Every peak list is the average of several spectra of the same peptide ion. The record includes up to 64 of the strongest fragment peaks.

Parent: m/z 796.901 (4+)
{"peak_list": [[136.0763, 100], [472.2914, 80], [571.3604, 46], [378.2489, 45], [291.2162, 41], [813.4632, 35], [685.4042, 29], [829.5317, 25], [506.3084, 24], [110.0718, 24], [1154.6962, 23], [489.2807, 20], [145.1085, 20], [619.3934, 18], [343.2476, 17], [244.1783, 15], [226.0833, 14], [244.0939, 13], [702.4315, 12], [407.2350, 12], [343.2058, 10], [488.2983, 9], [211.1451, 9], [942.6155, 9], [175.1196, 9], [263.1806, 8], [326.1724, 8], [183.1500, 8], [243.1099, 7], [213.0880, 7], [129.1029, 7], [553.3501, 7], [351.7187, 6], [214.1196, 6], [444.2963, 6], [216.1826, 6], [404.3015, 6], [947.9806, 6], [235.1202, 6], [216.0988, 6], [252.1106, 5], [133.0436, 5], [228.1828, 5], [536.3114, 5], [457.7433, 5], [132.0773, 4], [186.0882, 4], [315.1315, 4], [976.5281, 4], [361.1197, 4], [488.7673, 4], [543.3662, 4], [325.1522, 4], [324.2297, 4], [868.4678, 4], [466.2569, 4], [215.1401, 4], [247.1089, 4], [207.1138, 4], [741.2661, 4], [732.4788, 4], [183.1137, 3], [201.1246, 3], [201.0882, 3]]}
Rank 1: (+144.10)-VVEVNQYANEC(+57.02)AEENHPDLPLIQSK(+144.10)
Probability correct: 99%
PTMs: an iTRAQ 4-plex tag on the N-terminus, carbamidomethylation on C11 and an iTRAQ 4-plex tag on K25; Molecular formula: C132[13C]6H218N36[15N]2O46S; Matched intensity: 86%; Stretches of unproven order: A8-E10, C11-H16, P17-D18
Peak labels: immonium Y (136.0763); b3 (472.2914); b4 (571.3604); y2 (378.2489); y1 (291.2162); b6 (813.4632); b5 (685.4042); y6 (829.5317); y3 (506.3084); immonium H (110.0718); y9 (1154.6962); y3-NH3 (489.2807); tag ion (145.1085); y4 (619.3934); b2 (343.2476); b1 (244.1783); int(NE-H2O) (226.0833); int(NE) (244.0939); y3-H2O (488.2983); int(LP) (211.1451); y7 (942.6155); int(PDL) (326.1724); int(LP-CO) (183.1500); int(NQ) (243.1099); int(PD) (213.0880); b4-H2O (553.3501); int(VN) (214.1196); a3 (444.2963); a1 (216.1826); y15++ (947.9806); int(HP) (235.1202); int(QS) (216.0988); int(NH) (252.1106); immonium C(cam) (133.0436); int(PDLPL) (536.3114); int(AN) (186.0882); int(ANE) (315.1315); b7 (976.5281); int(EC(+57.02)A) (361.1197); a4 (543.3662); int(LPL) (324.2297); y5 (732.4788); int(AE) (201.0882)

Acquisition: Organism: Plasmodium falciparum. MS2 fragmentation method: HCD.